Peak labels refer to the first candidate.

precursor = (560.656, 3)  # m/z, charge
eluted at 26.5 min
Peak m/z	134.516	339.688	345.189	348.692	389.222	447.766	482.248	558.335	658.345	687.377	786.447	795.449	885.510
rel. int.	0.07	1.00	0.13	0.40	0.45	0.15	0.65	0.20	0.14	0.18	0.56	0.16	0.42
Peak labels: 558.335 (y5); 687.377 (y6 +E); 786.447 (y7 +V); 885.510 (y8 +V); 345.189 (b3 +RTS); 482.248 (b4 +H); 348.692 (b6++ +IT); 795.449 (b7 +V); 447.766 (b8++ +V); 339.688 (b6-H2O++); 389.222 (b7-H2O++)
Rank 1: RTSHITVVVESRPAK, firm, 99%
Modified residues: none; Elemental formula: C72H126N24O22; Explained intensity: 95%; Backbone bonds with an ion: 7 of 14; Protein match: Large ribosomal subunit protein uL22 (rplV, P9WHC1); Taxon: Mycobacterium tuberculosis; Neutral mass: 1678.946 Da; Order not fixed by the main ion series: R1-S3, I5-T6, S11-K15

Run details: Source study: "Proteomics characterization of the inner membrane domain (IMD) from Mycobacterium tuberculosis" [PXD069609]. Source organism: Mycobacterium tuberculosis TBR27. Sample details: material: inner membrane domain fraction; medium: Middlebrook 7H9 with OADC. Protein digestion was performed with trypsin. Instrument of acquisition: Q Exactive.